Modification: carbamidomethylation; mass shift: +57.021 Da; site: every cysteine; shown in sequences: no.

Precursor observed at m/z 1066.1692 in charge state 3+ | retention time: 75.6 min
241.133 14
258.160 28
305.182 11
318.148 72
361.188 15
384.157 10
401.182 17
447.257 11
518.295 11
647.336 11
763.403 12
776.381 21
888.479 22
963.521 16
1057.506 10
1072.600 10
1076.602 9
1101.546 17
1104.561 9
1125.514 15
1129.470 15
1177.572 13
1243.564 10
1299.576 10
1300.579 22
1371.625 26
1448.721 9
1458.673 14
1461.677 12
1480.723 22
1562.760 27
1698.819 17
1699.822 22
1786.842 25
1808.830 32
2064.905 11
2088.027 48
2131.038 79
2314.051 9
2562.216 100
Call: WVDAYPIVSIEDPLDQNDWEGYAHITK with a sodium ion in place of a proton (+21.982 Da) (unlocalised) (prob. 40%)
Assignments:
ion	m/z
a2	258.160
b3	401.182
y12	1461.677
y15	1786.842
y22	2562.216

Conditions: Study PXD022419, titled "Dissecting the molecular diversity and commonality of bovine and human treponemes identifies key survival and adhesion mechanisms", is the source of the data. Conditions of this sample: organism: Treponema phagedenis; material: cell pellet. enzyme=trypsin. Acquisition was done on Q Exactive.